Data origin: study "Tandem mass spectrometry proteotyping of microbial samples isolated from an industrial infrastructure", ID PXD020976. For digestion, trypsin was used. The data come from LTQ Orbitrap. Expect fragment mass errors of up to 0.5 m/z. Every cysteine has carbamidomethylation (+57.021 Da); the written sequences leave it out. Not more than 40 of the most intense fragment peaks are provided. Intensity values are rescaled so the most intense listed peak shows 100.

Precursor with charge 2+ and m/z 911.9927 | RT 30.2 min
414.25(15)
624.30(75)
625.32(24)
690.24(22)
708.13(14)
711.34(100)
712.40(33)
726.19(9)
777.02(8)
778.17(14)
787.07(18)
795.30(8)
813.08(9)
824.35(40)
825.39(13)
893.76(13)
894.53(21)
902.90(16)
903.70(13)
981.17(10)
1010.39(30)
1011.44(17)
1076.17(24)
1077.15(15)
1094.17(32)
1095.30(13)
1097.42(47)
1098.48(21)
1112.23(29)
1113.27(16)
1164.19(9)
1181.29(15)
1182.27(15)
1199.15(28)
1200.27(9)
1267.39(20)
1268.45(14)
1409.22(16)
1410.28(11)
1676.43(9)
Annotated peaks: 414.25 y4, 624.30 y6 +PI, 711.34 y7 +S, 824.35 y8 +L, 1010.39 y9 +W, 1097.42 y10 +S, 1267.39 y12 +GL, 787.07 y15(2+) +TGF, 726.19 b7, 813.08 b8 +S, 1112.23 b10 +WL, 1199.15 b11 +S, 1676.43 b16, 708.13 b7-H2O, 795.30 b8-H2O, 981.17 b9-H2O, 1094.17 b10-H2O, 1181.29 b11-H2O, 902.90 parent-H2O(2+), 625.32 y6 iso1, 712.40 y7 iso1, 825.39 y8 iso1, 1011.44 y9 iso1, 1095.30 b10-H2O iso1, 1098.48 y10 iso1, 1113.27 b10 iso1, 1200.27 b11 iso1, 1268.45 y12 iso1
Candidate peptides:
- YSTGFGLSWLSPIGPLK (99%)
Mods: none | Chemical formula: C88H131N19O23 | Calculated monoisotopic mass: 1821.9665 Da | Precursor mass error: +2.4 ppm | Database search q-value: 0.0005 | Source protein: Outer membrane protein assembly factor BamA (bamA, A0A2N4TMG2) | Order not fixed by the main ion series: Y1-S2, T3-F5, G6-L7, P12-I13, G14-L16